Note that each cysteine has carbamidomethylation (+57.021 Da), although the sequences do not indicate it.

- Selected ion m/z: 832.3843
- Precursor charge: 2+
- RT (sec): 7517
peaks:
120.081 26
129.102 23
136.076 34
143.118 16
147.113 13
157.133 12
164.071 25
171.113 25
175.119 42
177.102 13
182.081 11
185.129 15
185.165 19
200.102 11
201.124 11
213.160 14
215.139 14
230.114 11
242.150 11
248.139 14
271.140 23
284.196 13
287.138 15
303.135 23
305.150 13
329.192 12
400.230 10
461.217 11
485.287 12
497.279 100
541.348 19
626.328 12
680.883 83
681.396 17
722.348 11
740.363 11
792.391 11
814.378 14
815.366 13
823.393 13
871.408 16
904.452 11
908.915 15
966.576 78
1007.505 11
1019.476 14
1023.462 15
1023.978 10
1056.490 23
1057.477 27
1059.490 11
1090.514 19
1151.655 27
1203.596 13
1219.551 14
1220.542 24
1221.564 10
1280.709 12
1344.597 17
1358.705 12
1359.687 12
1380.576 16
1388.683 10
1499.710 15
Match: VALCYGQ[Deamidated]MNEPPGAR, probability 90%; VALCYGQMNEPPGAR as its M+1 isotope, probability 5%
Error: +2.8 ppm | Explained intensity: 29% | Bond coverage: 10 of 14 | Precursor neutral mass: 1662.754 Da | Residues whose order the peaks leave open: V1-A2, G6-Q7, P12-A14
Annotated peaks, taking the likeliest candidate: {"imm(Y)": 136.076, "a2": 143.118, "b2": 171.113, "y1": 175.119, "b3": 284.196, "y4": 400.230, "y5": 497.279, "y6": 626.328, "y7-18": 722.348, "y7": 740.363, "y8": 871.408, "y10": 1057.477, "y11": 1220.542, "y12": 1380.576}

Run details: Conditions of this sample: organism: Synechococcus; treatment: uninfected. Proteolysis was carried out with trypsin. Fragmentation was carried out by HCD, with Q Exactive as the instrument.